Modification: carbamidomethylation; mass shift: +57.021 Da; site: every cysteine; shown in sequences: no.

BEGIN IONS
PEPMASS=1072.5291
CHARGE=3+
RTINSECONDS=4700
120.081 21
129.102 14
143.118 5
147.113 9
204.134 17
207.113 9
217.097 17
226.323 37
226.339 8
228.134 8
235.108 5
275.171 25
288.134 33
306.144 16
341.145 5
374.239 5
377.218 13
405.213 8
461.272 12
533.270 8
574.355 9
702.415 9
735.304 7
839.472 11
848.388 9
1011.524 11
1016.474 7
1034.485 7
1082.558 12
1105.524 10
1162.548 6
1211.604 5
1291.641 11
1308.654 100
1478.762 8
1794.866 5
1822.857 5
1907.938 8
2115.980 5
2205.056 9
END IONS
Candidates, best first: {"FSAVQVLEHPWVNDDGLPENEHQLSVAGK": "99%"}
Molecular formula: C143H215N39O46
Calculated monoisotopic mass: 3214.5683 Da
Explained intensity: 80%
Backbone bonds with an ion: 18 of 28
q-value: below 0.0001
Precursor neutral mass: 3214.565 Da
Labelled peaks: [(147.11, "y1"), (204.13, "y2"), (275.17, "y3"), (374.24, "y4"), (461.27, "y5"), (574.36, "y6"), (702.42, "y7"), (839.47, "y8"), (1082.56, "y10"), (1211.60, "y11"), (1308.65, "y12"), (1478.76, "y14"), (1822.86, "y17"), (2205.06, "y20"), (235.11, "b2"), (306.14, "b3"), (405.21, "b4"), (533.27, "b5"), (1011.52, "b9"), (1907.94, "b17"), (129.10, "y1-H2O"), (1162.55, "y21-H2O^2"), (217.10, "b2-H2O"), (288.13, "b3-H2O"), (207.11, "a2"), (377.22, "a4"), (228.13, "int(VQ)"), (341.15, "int(PEN)"), (735.30, "int(PENEHQ)"), (120.08, "F immonium")]

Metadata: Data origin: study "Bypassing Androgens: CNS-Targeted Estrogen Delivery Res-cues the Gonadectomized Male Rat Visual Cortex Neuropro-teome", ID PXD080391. organism=Rattus norvegicus. Recorded for this sample: strain: Brown Norway; material: visual cortex. Cleaved with trypsin. The peptides were measured on Orbitrap Exploris 480.